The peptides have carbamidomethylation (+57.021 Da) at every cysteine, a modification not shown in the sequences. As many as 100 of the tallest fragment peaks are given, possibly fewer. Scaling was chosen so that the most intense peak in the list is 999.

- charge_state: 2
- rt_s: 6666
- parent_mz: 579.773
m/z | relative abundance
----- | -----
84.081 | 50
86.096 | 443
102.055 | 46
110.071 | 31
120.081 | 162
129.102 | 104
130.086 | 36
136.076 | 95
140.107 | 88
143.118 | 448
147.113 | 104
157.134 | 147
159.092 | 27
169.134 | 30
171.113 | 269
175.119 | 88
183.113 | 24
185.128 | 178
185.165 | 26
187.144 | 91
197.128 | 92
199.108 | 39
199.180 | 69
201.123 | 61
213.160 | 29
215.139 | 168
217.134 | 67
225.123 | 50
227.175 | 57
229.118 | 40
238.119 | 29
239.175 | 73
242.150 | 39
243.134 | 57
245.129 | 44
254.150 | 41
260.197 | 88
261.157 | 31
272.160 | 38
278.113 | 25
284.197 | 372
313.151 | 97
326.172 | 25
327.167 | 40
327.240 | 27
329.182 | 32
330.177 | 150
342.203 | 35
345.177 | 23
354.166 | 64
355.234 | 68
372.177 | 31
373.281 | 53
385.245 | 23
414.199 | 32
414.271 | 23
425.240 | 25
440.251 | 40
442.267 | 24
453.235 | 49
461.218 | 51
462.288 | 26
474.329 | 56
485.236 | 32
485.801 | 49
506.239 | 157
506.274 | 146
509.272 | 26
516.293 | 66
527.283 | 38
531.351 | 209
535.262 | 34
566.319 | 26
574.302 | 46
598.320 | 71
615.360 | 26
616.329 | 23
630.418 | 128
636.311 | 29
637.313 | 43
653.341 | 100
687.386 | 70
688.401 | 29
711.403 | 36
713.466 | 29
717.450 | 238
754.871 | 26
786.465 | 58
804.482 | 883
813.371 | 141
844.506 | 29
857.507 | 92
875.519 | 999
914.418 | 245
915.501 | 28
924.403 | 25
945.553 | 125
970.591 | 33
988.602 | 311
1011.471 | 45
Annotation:
- y(1), 175.119
- y(4), 506.274
- y(5), 653.341
- y(6), 813.371
- y(7), 914.418
- y(8), 1011.471
- y(8)++, 506.239
- b(2), 245.129
- y(5)-NH3, 636.311
- a(2), 217.134
- imm. F, 120.081
Candidate: FPTCFPSFR
Certainty: 0.90
Alternatives: none close
PTMs: only the fixed ones
Molecular formula: C55H75N13O13S
From protein: Anaphase-promoting complex subunit 4 (ANAPC4, Q9UJX5)
Location: 4-12
Species: Homo sapiens
Order not fixed by the main ion series: P6-F8

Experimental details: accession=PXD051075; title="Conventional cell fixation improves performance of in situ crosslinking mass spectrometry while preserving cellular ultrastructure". Organisms in this study: Escherichia coli and Homo sapiens. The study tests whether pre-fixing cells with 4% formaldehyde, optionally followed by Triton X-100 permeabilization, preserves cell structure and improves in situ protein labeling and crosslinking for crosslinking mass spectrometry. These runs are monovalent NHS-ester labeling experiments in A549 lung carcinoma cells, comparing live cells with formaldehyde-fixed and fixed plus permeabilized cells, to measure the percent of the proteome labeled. Recorded for this sample: strain: A549; material: cells; treatment: 4% formaldehyde fixation; dose: 1 mM labeling reagent; time: 30 min labeling; medium: Ham's F-12K with 10% FBS. Digestion of the proteins employed trypsin. Note that the data were acquired on Orbitrap Eclipse with HCD fragmentation.